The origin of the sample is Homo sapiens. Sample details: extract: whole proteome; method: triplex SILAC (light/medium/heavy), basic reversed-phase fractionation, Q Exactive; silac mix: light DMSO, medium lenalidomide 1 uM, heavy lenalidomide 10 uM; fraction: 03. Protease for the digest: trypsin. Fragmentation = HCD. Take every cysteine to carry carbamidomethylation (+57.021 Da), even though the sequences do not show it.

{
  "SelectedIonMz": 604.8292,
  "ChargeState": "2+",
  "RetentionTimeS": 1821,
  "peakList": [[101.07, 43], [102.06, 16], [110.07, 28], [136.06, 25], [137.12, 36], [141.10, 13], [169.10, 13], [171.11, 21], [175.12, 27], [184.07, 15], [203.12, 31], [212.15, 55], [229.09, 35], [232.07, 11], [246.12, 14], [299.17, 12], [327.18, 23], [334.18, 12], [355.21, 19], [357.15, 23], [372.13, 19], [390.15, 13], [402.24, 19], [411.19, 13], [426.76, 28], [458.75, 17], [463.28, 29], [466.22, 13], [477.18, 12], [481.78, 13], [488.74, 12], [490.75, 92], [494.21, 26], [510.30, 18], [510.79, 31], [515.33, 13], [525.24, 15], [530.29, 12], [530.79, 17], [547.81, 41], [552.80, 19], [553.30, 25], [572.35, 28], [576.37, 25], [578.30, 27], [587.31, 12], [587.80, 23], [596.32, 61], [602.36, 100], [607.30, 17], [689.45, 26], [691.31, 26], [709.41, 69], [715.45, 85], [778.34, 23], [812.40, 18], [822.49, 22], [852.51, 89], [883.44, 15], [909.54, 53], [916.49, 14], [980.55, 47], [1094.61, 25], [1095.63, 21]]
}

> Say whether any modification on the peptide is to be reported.
No reportable modification.

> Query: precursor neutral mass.
Using (m/z − 1.00728) × 2, the mass is 1207.644 Da.

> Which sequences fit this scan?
{"NNQHISLLNR": "near certain"}

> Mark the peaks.
y5 602.36, y7 852.51, y6 715.45, prec-NH3++ 596.32, imm(Q) 101.07, y9++ 547.81, b2 229.09, imm(H) 110.07, y7++ 426.76, y1 175.12, b4 494.21, y9 1094.61, b3 357.15, y3 402.24, b5 607.30, y4 515.33, a4 466.22, y8-H2O++ 481.78, b4-NH3 477.18

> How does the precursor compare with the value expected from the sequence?
The deviation from the calculated m/z of 604.8284 is +1.4 ppm.

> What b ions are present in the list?
b2, b3, b4 and b5.

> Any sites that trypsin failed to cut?
Zero missed sites.